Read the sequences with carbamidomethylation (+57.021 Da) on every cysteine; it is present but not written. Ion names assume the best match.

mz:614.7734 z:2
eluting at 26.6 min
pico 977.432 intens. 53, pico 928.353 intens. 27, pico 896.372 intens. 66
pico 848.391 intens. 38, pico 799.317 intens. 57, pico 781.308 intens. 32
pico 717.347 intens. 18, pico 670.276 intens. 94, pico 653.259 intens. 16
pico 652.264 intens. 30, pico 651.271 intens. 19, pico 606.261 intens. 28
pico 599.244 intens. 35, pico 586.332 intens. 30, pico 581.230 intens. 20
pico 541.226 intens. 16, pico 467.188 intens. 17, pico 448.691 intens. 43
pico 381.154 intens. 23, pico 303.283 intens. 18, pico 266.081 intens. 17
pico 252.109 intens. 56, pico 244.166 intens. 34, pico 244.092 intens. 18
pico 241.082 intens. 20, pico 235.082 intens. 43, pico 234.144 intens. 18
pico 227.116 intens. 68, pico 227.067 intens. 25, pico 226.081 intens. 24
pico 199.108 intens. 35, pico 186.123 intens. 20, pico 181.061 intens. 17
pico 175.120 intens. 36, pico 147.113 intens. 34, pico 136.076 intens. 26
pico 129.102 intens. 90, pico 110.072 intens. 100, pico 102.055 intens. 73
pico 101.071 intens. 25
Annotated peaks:
mz,ion
175.120,y1 +R
717.347,y6
848.391,y7 +M
977.432,y8 +E
252.109,b2 +NH
381.154,b3 +E
235.082,b2-NH3
606.261,precursor-NH3^2+
102.055,Imm-E
110.072,Imm-H
Sequences that fit:
1) NHEMLEGNER 90%
PTMs: none | Elemental formula: C48H77N17O19S | Theoretical neutral mass: 1227.5302 Da | Error: +1.6 ppm | Share of listed intensity explained: 32% | Bonds covered: 4 of 9 | Taxon: Homo sapiens

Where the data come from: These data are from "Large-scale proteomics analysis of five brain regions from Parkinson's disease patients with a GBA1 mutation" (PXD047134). Sample species: Homo sapiens. Experimental condition: material: brain tissue; clinical group: idiopathic Parkinson's disease. The digestion used trypsin. The mass spectrometer used was Q Exactive HF, with HCD as the fragmentation method.